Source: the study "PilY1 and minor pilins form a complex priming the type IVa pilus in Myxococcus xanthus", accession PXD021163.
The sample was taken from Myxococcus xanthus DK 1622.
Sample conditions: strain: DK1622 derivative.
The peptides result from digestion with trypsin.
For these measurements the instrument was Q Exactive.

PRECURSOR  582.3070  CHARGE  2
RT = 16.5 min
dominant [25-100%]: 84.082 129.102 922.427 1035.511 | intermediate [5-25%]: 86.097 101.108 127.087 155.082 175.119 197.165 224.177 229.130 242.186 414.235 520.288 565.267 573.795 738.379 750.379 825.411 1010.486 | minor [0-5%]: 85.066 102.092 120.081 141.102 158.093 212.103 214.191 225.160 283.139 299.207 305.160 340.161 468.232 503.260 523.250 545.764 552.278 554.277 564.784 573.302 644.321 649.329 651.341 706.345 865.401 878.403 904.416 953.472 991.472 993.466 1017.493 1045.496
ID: KLGDTEPTFR - 0.50; alternatively KIGDTEPTFR - 0.50
These differ only by I and L, which have the same mass.
Annotation for the first candidate: imm. K-NH3 84.082; y8 922.427; y9 1035.511; y6 750.379; y4 520.288; y1 175.119; a1 101.108; imm. L/I 86.097; b2 242.186; parent-NH3²⁺ 573.795; b2-H2O 224.177; b4 414.235; y7 865.401; y4-NH3 503.260; b2-NH3 225.160; parent-H2O²⁺ 573.302; y5 649.329; imm. F 120.081; a2 214.191; y8-H2O 904.416; b6 644.321; y2-NH3 305.160; y1-NH3 158.093; y9-H2O 1017.493; b3 299.207
Further peaks fit a co-eluting peptide: GPGQSSVEFTR [z=2] - b2 155.082; b3 212.103; b4 340.161; y4 552.278; y6 738.379; y7 825.411; y8 953.472; y9 1010.486